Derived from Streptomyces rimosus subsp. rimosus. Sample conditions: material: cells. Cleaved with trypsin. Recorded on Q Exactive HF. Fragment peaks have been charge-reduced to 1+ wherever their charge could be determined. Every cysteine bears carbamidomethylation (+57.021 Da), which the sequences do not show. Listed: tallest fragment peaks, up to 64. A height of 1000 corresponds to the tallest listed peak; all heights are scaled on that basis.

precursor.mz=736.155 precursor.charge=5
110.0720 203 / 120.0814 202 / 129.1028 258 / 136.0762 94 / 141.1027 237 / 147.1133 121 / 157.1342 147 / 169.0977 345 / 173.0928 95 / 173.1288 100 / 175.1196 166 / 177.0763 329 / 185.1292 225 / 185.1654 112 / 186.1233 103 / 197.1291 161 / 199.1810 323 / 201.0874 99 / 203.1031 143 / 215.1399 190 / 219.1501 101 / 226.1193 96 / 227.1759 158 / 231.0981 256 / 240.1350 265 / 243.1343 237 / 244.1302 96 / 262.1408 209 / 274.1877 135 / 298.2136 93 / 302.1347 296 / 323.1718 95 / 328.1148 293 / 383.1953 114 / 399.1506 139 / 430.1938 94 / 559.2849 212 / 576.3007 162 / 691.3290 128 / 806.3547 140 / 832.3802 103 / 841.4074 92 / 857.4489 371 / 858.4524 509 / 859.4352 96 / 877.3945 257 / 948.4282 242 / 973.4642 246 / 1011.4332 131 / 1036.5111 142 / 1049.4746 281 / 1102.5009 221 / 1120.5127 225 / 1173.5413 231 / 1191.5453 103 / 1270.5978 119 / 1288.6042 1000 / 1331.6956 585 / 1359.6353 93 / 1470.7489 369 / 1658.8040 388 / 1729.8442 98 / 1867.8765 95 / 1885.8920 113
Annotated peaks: 110.0720 -> imm(H), 129.1028 -> y1-H2O, 141.1027 -> int(AP-CO), 147.1133 -> y1, 169.0977 -> int(AP), 173.0928 -> int(AT), 186.1233 -> int(GK), 197.1291 -> int(PV), 199.1810 -> a2, 201.0874 -> int(AE), 203.1031 -> int(TE-CO), 215.1399 -> int(LT), 227.1759 -> b2, 231.0981 -> int(TE), 240.1350 -> int(AAP), 244.1302 -> y2-H2O, 262.1408 -> y2, 302.1347 -> int(TEA), 328.1148 -> int(PDD), 399.1506 -> int(PDDA), 430.1938 -> y4-H2O, 576.3007 -> y5, 691.3290 -> y6, 806.3547 -> y7, 877.3945 -> y8, 948.4282 -> y9, 1036.5111 -> b10, 1049.4746 -> y10, 1102.5009 -> y11-H2O, 1120.5127 -> y11, 1173.5413 -> y24^2, 1191.5453 -> y12, 1270.5978 -> y13-H2O, 1288.6042 -> y13, 1331.6956 -> b13, 1359.6353 -> y14, 1658.8040 -> b16, 1729.8442 -> b17, 1885.8920 -> b19-H2O
Leading candidate: ILDGAEGKDHPVVPDDASSLTEAAPAATAADDKADDK (0.90)
Mods: none | Molecular formula: C154H246N42O62 | Theoretical neutral mass: 3675.7388 Da | Measured neutral mass: 3675.739 Da